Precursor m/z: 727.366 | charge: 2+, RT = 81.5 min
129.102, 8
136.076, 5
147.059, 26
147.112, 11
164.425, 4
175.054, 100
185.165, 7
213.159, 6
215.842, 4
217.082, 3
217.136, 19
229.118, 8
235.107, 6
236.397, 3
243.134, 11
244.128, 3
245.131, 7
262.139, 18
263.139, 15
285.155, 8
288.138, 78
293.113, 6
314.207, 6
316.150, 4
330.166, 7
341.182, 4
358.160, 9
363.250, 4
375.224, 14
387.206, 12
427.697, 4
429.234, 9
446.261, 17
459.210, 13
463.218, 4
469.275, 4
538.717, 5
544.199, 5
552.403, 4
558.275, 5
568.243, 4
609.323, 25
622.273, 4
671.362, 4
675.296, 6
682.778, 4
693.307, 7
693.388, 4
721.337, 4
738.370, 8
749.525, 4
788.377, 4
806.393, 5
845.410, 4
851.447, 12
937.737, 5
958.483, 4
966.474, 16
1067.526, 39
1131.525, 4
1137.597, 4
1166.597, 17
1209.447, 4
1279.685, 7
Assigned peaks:
129.102 → y1-H2O
136.076 → imm. Y
147.059 → a1
147.112 → y1
175.054 → b1
185.165 → LV-CO internal
213.159 → LV internal
217.082 → TD internal
229.118 → DL internal
235.107 → YA internal
243.134 → LE internal
244.128 → y2-H2O
262.139 → y2
288.138 → b2
293.113 → EY internal
314.207 → LVT internal
316.150 → VTD internal
330.166 → TDL internal
358.160 → DLE internal
375.224 → y3
387.206 → b3
429.234 → y4-NH3
446.261 → y4
459.210 → TDLE internal
463.218 → YALD internal
609.323 → y5
721.337 → y6-NH3
738.370 → y6
845.410 → b7
851.447 → y7
966.474 → y8
1067.526 → y9
1166.597 → y10
1279.685 → y11
Leading candidate: [Carbamyl]-MLVTDLEYALDK
Est. probability: 0.99
Modified residues: carbamylation on the N-terminus
Backbone bonds with an ion: 11 of 11
Protein: Nonsense-mediated mRNA decay factor SMG7 (SMG7, Q92540)
Position in protein: 43-54
Species: Homo sapiens

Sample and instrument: The biological source of the sample is Homo sapiens. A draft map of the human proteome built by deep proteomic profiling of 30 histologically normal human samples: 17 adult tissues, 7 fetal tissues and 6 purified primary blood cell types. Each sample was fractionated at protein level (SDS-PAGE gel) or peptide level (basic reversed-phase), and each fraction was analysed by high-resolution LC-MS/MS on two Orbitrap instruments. Sample details: clinical group: histologically normal; time: adult; material: CD4+ T cells; extract: basic reversed-phase peptide fractionation; method: basic reversed-phase fractionation, LTQ Orbitrap Elite; fraction: 09. The proteins had been digested by trypsin. MS/MS fragmentation: HCD.